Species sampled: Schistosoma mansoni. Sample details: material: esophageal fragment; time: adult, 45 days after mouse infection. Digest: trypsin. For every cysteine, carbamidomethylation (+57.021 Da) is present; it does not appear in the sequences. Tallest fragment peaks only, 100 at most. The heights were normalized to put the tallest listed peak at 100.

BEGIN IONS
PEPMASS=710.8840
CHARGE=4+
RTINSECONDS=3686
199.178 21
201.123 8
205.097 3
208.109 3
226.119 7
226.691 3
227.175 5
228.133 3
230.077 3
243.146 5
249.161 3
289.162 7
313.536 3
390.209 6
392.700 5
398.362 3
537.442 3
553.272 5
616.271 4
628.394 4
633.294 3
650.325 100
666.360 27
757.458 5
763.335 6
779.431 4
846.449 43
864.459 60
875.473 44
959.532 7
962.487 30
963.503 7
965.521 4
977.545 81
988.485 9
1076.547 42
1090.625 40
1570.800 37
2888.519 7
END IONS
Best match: FSVKGFPTILIFGDNKNSPKPYTGGR
ID confidence: strong, 90%
Chemical formula: C132H202N34O36; Theoretical neutral mass: 2839.5021 Da; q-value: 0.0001; Protein match: protein disulfide-isomerase (A0A3Q0KSZ2); Residues: 89-114; Species: Schistosoma mansoni; Order not shown by the fragments: F1-F6, P7-T8, I11-K16, N17-S18, P19-K20, G24-R26
Peak annotations: 650.325 [y(6)], 977.545 [b(9)], 864.459 [b(8)], 875.473 [y(8)], 846.449 [b(8)-H2O], 1076.547 [y(10)], 1090.625 [b(10)], 666.360 [b(6)], 289.162 [y(3)], 959.532 [b(9)-H2O], 390.209 [y(4)], 553.272 [y(5)], 227.175 [internal IL], 243.146 [internal NK], 633.294 [y(6)-NH3], 230.077 [internal DN], 205.097 [internal GF]